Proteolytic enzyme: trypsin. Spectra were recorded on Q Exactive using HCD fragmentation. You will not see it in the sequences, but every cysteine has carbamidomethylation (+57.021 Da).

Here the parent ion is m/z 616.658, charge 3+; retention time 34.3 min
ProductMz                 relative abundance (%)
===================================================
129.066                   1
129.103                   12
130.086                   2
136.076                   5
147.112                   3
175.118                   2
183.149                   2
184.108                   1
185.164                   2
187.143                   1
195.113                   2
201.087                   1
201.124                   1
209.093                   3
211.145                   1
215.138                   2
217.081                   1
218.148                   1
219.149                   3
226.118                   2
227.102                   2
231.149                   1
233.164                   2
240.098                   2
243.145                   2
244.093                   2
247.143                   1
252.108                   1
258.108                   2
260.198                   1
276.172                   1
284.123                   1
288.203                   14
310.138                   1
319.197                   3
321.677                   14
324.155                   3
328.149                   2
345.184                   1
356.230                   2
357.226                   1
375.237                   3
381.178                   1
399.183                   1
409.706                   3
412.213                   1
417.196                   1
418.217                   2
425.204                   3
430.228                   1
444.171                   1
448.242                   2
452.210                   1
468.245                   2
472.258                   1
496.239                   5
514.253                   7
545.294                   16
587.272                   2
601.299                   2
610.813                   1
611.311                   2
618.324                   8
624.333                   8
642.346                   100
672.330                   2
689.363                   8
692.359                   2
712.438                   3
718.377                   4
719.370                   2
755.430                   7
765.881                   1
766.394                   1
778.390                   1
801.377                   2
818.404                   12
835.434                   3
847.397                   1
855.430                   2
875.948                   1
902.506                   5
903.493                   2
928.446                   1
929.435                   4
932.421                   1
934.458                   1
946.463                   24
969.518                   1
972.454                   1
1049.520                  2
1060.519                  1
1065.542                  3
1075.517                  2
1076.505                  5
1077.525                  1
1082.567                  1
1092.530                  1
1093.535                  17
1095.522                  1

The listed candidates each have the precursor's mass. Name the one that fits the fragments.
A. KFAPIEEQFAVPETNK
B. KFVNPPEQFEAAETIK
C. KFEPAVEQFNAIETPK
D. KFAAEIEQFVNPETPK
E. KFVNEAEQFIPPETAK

E, which is KFVNEAEQFIPPETAK. Compare the matched b and y ions: 2 for A, 4 for B, 2 for C, 2 for D and 18 for E.

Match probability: 99%
Ion assignments: 129.103 y1-H2O, 130.086 y1-NH3, 147.112 y1, 183.149 IP-CO internal, 195.113 PP internal, 201.087 EA internal, 201.124 y2-NH3, 209.093 PE-H2O internal, 211.145 IP internal, 218.148 y2, 219.149 FV-CO internal, 227.102 PE internal, 240.098 EQ-H2O internal, 244.093 NE internal, 247.143 FV internal, 258.108 EQ internal, 276.172 b2, 310.138 PET-H2O internal, 319.197 y3, 321.677 y6²⁺, 324.155 PPE internal, 328.149 PET internal, 345.184 b6²⁺, 357.226 b3-H2O, 375.237 b3, 409.706 b7²⁺, 425.204 PPET internal, 430.228 y4-H2O, 444.171 NEAE internal, 448.242 y4, 472.258 b4-NH3, 496.239 PPETA internal, 545.294 y5, 601.299 b5-NH3, 618.324 b5, 624.333 y6-H2O, 642.346 y6, 672.330 b6-NH3, 689.363 b6, 692.359 b12-NH3²⁺, 755.430 y7, 778.390 y14-NH3²⁺, 801.377 b7-NH3, 818.404 b7, 902.506 y8, 928.446 b8-H2O, 929.435 b8-NH3, 946.463 b8, 1065.542 a9, 1075.517 b9-H2O, 1076.505 b9-NH3, 1093.535 b9